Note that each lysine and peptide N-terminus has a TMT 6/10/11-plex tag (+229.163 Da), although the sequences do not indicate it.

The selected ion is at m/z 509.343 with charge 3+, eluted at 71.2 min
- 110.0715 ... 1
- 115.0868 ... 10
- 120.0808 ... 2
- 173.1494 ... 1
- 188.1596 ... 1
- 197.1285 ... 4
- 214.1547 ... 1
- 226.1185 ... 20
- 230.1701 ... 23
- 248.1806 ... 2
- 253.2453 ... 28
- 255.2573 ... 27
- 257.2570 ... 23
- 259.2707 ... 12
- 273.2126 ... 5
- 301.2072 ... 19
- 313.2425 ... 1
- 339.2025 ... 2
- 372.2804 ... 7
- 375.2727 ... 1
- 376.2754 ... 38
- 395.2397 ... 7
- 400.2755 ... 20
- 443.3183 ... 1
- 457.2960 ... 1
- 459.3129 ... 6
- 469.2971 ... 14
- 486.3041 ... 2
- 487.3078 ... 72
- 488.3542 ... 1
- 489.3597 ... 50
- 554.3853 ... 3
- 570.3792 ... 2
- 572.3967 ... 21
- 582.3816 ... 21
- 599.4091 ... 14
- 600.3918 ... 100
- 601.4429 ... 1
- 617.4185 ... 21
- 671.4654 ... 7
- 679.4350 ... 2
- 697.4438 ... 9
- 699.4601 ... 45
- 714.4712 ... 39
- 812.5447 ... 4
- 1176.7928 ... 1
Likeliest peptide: AVSLVLPQLK - high, 99%
Mods: only the fixed ones
Molecular formula: C66[13C]8H130N14[15N]2O17
Monoisotopic mass: 1525.0009 Da
Share of listed intensity explained: 80%
Bonds covered: 9 of 9
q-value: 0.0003
Observed mass: 1525.007 Da
Labelled peaks:
m/z 376.2754: y1
m/z 489.3597: y2
m/z 617.4185: y3
m/z 714.4712: y4
m/z 301.2072: b1
m/z 400.2755: b2
m/z 487.3078: b3
m/z 600.3918: b4
m/z 699.4601: b5
m/z 812.5447: b6
m/z 599.4091: y3-H2O
m/z 697.4438: y4-NH3
m/z 469.2971: b3-H2O
m/z 582.3816: b4-H2O
m/z 273.2126: a1
m/z 372.2804: a2
m/z 459.3129: a3
m/z 572.3967: a4
m/z 671.4654: a5
m/z 226.1185: int. PQ
m/z 339.2025: int. LPQ
m/z 230.1701: tag ion

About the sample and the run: The specimen is from Lathyrus oleraceus subsp. oleraceus. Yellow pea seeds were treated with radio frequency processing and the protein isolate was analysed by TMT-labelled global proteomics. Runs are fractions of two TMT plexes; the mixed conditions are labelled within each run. Experimental condition: material: seed protein isolate. Protease: trypsin. Tandem mass spectra were obtained on Q Exactive.